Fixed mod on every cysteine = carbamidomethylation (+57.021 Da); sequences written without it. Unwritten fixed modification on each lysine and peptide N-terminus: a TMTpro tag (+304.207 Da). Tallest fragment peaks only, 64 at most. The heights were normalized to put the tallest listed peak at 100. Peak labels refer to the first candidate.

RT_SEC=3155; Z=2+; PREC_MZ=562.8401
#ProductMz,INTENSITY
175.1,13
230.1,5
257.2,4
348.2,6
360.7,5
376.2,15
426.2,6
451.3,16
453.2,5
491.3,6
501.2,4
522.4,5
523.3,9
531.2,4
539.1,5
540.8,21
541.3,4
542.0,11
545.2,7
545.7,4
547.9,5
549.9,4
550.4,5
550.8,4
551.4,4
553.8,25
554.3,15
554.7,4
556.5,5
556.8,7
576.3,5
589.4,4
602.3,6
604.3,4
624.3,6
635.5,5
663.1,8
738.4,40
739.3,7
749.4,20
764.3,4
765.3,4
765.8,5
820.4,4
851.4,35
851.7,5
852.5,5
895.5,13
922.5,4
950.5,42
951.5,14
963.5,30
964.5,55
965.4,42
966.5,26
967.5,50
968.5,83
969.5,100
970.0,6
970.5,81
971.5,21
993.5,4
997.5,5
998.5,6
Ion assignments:
m/z 175.1: y1
m/z 501.2: y4
m/z 602.3: y5
m/z 749.4: y6
m/z 376.2: b1
m/z 523.3: b2
m/z 624.3: b3
m/z 738.4: b4
m/z 851.4: b5
m/z 950.5: b6
m/z 257.2: y2-NH3
m/z 348.2: a1
m/z 553.8: precursor-H2O²⁺
m/z 739.3: b4 isotope
m/z 951.5: b6 isotope
Rank 1: AFTNLVR, 0.99
Modified residues: only the fixed ones; Elemental formula: C45[13C]7H86N12[15N]2O13; Explained intensity: 25%; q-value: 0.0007; Source protein: Vezatin (VEZT, Q9HBM0); Protein's organism: Homo sapiens; Neutral mass: 1123.666 Da

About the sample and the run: Taxonomy: Homo sapiens. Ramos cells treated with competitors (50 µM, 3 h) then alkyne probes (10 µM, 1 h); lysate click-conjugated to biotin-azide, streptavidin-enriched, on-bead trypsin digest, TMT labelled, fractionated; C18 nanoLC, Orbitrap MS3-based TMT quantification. Conditions of this sample: strain: Ramos; material: cells; extract: streptavidin enrichment of probe-labelled proteins (protein-directed ABPP); method: TMT multiplex, MS3, Orbitrap; multiplexed conditions: DMSO or competitors FWG-1A, FWG-1B, FWG-2A, FWG-2B (50 µM, 3 h) followed by alkyne probes FWG-3A, FWG-3B, FWG-4A, FWG-4B (10 µM, 1 h); fraction: 10. The protease here was trypsin. Note that fragmentation was by CID. Low-resolution MS/MS; allow 0.5 m/z on fragment masses.